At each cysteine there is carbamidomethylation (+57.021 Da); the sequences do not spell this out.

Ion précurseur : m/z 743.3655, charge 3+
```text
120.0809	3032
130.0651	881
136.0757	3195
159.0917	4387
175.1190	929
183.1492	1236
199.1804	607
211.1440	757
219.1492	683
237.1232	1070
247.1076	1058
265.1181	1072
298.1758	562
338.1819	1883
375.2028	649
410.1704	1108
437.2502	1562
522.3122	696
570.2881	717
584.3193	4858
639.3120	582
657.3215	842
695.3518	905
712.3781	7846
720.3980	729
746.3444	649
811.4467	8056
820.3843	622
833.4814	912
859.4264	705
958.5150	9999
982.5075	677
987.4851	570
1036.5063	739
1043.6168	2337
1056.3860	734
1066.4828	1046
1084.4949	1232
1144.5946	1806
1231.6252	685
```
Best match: YTYPISSANSWFVQFVYR - 0.99
PTMs: none | Formula: C108H146N24O28 | Precursor error: +0.4 ppm | Cleavages seen: 10 of 17 | Observed mass: 2227.075 Da | Order not fixed by the main ion series: Y1-T2, Y3-N9
Assigned peaks: 120.0809 (F immonium); 136.0757 (Y immonium); 159.0917 (W immonium); 175.1190 (y1); 183.1492 (int. PI-CO); 211.1440 (int. PI); 237.1232 (a2); 247.1076 (b2-H2O); 265.1181 (b2); 298.1758 (int. PIS); 338.1819 (y2); 375.2028 (int. FVQ); 410.1704 (b3-H2O); 437.2502 (y3); 570.2881 (int. PISSAN); 584.3193 (y4); 695.3518 (y5-NH3); 712.3781 (y5); 811.4467 (y6); 958.5150 (y7); 1066.4828 (b10-H2O); 1084.4949 (b10); 1144.5946 (y8); 1231.6252 (y9)

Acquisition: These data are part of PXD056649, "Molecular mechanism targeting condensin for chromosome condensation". The sample originates from Saccharomyces cerevisiae. Experimental condition: material: recombinant full-length Sgo1 with condensin holo-complex; treatment: BS3 crosslinking; extract: gel band, GluC then trypsin digest. Digested with trypsin. Tandem mass spectra were obtained on Orbitrap Fusion Lumos.